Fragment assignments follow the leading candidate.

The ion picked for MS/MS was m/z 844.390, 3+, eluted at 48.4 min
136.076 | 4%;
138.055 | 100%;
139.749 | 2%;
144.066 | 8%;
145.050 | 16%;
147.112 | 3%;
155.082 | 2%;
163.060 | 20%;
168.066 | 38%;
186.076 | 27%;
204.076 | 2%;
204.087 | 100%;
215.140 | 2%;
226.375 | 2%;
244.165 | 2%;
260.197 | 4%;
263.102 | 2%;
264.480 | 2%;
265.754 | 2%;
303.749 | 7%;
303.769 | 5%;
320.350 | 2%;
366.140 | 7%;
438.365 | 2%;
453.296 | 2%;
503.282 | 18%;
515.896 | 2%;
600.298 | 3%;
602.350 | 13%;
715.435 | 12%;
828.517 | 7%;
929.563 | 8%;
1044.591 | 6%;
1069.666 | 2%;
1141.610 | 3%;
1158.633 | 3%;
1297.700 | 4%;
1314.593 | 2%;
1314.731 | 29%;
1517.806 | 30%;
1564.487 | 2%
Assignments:
147.112 y1+ +K
260.197 y2+ +L
503.282 y4+ +NE
602.350 y5+ +V
715.435 y6+ +L
828.517 y7+ +L
929.563 y8+ +T
1044.591 y9+ +D
1158.633 y10+ +N
600.298 b6+
1141.610 y10-NH3+
138.055 HexNAc fragment oxonium
144.066 HexNAc fragment oxonium
168.066 HexNAc-2H2O oxonium
186.076 HexNAc-H2O oxonium
204.087 HexNAc oxonium
366.140 HexHexNAc oxonium
1314.731 Y0+
1517.806 Y1+
215.140 int. TL
Likeliest peptide: GVN[Glycan:HexNAc2Hex5]DTLLVNELK
Posterior probability: 0.90
Calculated mass: 2530.1419 Da | Explained intensity: 84% | Backbone bonds with an ion: 9 of 11 | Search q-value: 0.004 | Organism: Equus caballus | Precursor neutral mass: 2530.148 Da | Order not shown by the fragments: G1-V2, N9-E10

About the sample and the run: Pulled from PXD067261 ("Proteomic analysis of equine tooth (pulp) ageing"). Sample from Equus caballus. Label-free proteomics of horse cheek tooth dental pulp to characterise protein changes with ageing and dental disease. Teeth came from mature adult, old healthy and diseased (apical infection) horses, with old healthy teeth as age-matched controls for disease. Peptides were generated by digestion with trypsin. Mass spectrometer used: Q Exactive HF.